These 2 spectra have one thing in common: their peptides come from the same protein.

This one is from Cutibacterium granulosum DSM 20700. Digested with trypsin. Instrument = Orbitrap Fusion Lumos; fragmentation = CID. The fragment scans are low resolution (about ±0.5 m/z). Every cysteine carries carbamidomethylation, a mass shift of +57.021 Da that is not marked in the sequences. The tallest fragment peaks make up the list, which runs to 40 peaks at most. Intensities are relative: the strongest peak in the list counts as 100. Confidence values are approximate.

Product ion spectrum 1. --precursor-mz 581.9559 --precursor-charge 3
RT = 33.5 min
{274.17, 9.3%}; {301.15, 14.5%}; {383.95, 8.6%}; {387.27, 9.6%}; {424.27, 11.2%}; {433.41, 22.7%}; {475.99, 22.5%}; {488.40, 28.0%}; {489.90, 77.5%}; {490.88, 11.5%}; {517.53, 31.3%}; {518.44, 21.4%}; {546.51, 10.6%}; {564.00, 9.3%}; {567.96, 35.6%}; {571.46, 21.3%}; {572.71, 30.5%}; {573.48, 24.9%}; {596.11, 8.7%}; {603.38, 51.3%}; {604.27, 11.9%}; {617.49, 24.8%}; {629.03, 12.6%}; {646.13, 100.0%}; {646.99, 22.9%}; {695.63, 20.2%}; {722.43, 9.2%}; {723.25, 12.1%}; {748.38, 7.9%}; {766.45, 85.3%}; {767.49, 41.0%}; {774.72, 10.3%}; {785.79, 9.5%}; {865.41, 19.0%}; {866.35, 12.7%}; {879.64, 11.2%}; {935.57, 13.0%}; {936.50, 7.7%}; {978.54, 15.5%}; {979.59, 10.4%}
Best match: YHPHGDSAIYDTLVR
How sure: very high
Assignments:
{274.17, 9.3%} y2; {301.15, 14.5%} b2; {383.95, 8.6%} y6^2+; {387.27, 9.6%} y3; {424.27, 11.2%} b8-H2O^2+; {433.41, 22.7%} b8^2+; {475.99, 22.5%} y8^2+; {488.40, 28.0%} y4; {489.90, 77.5%} b9^2+; {490.88, 11.5%} unknown; {517.53, 31.3%} unknown; {518.44, 21.4%} unknown; {546.51, 10.6%} unknown; {564.00, 9.3%} unknown; {567.96, 35.6%} y10-H2O^2+; {571.46, 21.3%} b10^2+; {572.71, 30.5%} unknown; {573.48, 24.9%} unknown; {596.11, 8.7%} unknown; {603.38, 51.3%} y5; {604.27, 11.9%} y5 isotope; {617.49, 24.8%} unknown; {629.03, 12.6%} b11^2+; {646.13, 100.0%} unknown; {646.99, 22.9%} unknown; {695.63, 20.2%} unknown; {722.43, 9.2%} y13^2+; {723.25, 12.1%} unknown; {748.38, 7.9%} y6-H2O; {766.45, 85.3%} y6; {767.49, 41.0%} y6 isotope; {774.72, 10.3%} unknown; {785.79, 9.5%} unknown; {865.41, 19.0%} b8; {866.35, 12.7%} b8 isotope; {879.64, 11.2%} y7; {935.57, 13.0%} unknown; {936.50, 7.7%} unknown; {978.54, 15.5%} b9; {979.59, 10.4%} b9 isotope

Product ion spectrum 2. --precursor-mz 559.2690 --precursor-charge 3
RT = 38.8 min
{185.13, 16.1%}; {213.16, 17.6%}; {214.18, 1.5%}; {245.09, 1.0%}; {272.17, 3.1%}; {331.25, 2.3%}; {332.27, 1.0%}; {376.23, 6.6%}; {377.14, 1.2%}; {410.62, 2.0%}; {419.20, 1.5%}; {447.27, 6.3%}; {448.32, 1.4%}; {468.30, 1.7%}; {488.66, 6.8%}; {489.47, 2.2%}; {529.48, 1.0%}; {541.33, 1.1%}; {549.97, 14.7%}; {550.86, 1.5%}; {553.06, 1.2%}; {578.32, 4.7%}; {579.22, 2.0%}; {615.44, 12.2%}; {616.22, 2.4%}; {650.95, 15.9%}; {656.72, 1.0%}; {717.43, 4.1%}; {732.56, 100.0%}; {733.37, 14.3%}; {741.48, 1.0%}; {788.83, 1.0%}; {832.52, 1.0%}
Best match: VIYAMYDGGYRPDR
How sure: very high
Assignments:
{185.13, 16.1%} a2; {213.16, 17.6%} b2; {214.18, 1.5%} unknown; {245.09, 1.0%} unknown; {272.17, 3.1%} unknown; {331.25, 2.3%} unknown; {332.27, 1.0%} unknown; {376.23, 6.6%} b3; {377.14, 1.2%} b3 isotope; {410.62, 2.0%} unknown; {419.20, 1.5%} unknown; {447.27, 6.3%} b4; {448.32, 1.4%} b4 isotope; {468.30, 1.7%} unknown; {488.66, 6.8%} y12^3+; {489.47, 2.2%} unknown; {529.48, 1.0%} unknown; {541.33, 1.1%} unknown; {549.97, 14.7%} y9^2+; {550.86, 1.5%} unknown; {553.06, 1.2%} unknown; {578.32, 4.7%} b5; {579.22, 2.0%} b5 isotope; {615.44, 12.2%} y10^2+; {616.22, 2.4%} unknown; {650.95, 15.9%} y11^2+; {656.72, 1.0%} unknown; {717.43, 4.1%} unknown; {732.56, 100.0%} y12^2+; {733.37, 14.3%} unknown; {741.48, 1.0%} unknown; {788.83, 1.0%} unknown; {832.52, 1.0%} unknown

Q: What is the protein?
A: DNA gyrase subunit A (gyrA, U1FDX8).

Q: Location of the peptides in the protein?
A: VIYAMYDGGYRPDR (66-79), YHPHGDSAIYDTLVR (95-109).

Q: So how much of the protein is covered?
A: Residues covered: 29; residues in the protein: 899; coverage: 3%.